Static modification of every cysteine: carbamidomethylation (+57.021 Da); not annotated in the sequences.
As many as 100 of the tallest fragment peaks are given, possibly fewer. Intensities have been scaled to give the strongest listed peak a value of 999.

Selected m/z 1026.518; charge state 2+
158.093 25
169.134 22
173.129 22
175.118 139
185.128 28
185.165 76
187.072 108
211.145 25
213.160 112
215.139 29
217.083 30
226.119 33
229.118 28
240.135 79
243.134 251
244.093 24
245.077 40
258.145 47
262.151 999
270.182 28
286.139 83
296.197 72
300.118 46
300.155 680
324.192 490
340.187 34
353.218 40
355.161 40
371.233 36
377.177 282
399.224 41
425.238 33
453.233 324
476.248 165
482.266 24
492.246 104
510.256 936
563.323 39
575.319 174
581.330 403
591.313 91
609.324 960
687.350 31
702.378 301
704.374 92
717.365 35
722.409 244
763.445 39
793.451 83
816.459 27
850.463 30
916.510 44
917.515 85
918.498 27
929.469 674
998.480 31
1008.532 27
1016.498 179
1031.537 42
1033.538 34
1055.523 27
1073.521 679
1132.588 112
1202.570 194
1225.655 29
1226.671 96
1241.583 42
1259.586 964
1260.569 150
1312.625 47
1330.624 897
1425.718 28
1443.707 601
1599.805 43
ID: (pyro)-QVLEGVIAGEGSPQEVVDSR
Match confidence: 99%
Modified residues: cyclisation to pyroglutamate on the N-terminus | Formula: C87H142N24O33 | Theoretical neutral mass: 2051.0171 Da | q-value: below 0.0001 | Precursor neutral mass: 2051.021 Da
Fragment matches: 262.15 is y2; 1259.59 is y12; 609.32 is b6; 510.26 is b5; 1330.62 is y13; 300.16 is int LEG; 1073.52 is y10; 929.47 is y8; 1443.71 is y14; 324.19 is b3; 581.33 is a6; 453.23 is b4; 377.18 is y3; 243.13 is int LE; 722.41 is b7; 1202.57 is y11; 1016.50 is y9; 575.32 is y5; 476.25 is y4; 175.12 is y1; 213.16 is int VL; 187.07 is int EG; 492.25 is b5-18; 591.31 is b6-18; 793.45 is b8; 286.14 is int EGV; 185.17 is int VL-28; 296.20 is a3; 1599.81 is y16; 1241.58 is y12-18; 399.22 is int VLEG; 355.16 is int PQE; 226.12 is int PQ; 425.24 is a4; 850.46 is b9; 215.14 is int LE-28; 229.12 is int EV; 270.18 is int GVI; 185.13 is int IA; 158.09 is y1-17; 244.09 is int GEG

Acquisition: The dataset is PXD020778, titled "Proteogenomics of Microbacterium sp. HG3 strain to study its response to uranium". The biological material was derived from Microbacterium sp. Experimental condition: strain: HG3. Protein digestion was performed with trypsin. The mass spectrometer used for acquisition was Q Exactive HF.